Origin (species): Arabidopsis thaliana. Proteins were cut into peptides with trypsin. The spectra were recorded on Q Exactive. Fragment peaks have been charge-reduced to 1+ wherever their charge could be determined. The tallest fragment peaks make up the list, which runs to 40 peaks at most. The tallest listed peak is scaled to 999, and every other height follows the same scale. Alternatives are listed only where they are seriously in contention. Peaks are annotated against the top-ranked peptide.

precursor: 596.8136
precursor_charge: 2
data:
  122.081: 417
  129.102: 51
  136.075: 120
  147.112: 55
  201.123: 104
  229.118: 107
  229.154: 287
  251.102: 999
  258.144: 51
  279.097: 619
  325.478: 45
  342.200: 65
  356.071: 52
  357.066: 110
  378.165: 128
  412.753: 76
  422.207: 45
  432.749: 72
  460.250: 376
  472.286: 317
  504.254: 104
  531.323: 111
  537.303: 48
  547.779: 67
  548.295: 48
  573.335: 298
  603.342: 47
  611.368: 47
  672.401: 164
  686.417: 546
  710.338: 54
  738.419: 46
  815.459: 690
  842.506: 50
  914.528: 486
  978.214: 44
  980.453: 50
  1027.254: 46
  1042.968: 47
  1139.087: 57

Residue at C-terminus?
The residue is lysine (K).

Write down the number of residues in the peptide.
It has 10 residues.

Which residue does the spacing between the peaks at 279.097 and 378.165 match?
The step is 99.068; valine (V) has residue mass 99.068 and matches it.

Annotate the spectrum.
mz,ion
129.102,y1-18
136.075,Y immonium
147.112,y1
201.123,y2-17
229.118,internal VE
251.102,a2
279.097,b2
342.200,internal VEL
378.165,b3
460.250,y4
573.335,y5
686.417,y6
815.459,y7
914.528,y8

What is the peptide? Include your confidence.
DYVELINQAK (99%)

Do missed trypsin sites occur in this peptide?
Missed sites: 0.

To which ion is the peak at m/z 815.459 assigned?
The peak at m/z 815.459 belongs to y7, i.e. the last 7 residues (ELINQAK), charge 1+.

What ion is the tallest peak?
The identity of the m/z 251.102 peak is a2: the first 2 residues (DY), charge 1+, minus CO.

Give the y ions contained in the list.
y1, y4, y5, y6, y7 and y8.